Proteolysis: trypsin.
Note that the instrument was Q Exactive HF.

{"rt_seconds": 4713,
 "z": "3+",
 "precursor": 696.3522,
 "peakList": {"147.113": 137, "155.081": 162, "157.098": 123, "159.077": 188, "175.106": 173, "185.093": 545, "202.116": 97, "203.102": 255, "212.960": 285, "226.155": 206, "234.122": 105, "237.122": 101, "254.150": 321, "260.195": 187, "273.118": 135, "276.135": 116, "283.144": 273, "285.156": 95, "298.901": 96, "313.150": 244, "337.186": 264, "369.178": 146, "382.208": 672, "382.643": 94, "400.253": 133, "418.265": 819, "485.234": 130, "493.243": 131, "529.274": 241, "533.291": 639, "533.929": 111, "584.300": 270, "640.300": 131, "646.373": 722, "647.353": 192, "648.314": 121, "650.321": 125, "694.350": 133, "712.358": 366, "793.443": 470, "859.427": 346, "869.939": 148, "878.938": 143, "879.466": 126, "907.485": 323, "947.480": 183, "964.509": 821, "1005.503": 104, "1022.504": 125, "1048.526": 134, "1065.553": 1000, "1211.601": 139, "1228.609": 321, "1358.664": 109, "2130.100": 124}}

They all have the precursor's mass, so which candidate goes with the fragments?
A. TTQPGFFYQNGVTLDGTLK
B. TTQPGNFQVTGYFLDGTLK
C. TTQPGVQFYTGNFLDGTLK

C
Matched b and y ions by option: 8 for A, 9 for B and 17 for C.

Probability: 0.99
Marked peaks:
y_1 147.113
y_2 260.195
y_4 418.265
y_5 533.291
y_6 646.373
y_7 793.443
y_8 907.485
y_9 964.509
y_10 1065.553
y_11 1228.609
y_16(2+) 878.938
b_2 203.102
b_5 485.234
b_6 584.300
b_7 712.358
b_8 859.427
b_9 1022.504
y_4-H2O 400.253
y_9-NH3 947.480
y_10-NH3 1048.526
y_11-NH3 1211.601
y_12-NH3 1358.664
y_16-H2O(2+) 869.939
b_2-H2O 185.093
b_3-H2O 313.150
b_7-H2O 694.350
a_2 175.106
int PG 155.081
int GV 157.098
int TG 159.077
int PGV 254.150
int TGN 273.118
int QF 276.135
int GVQ 285.156
int QPGV 382.208
int PGVQF 529.274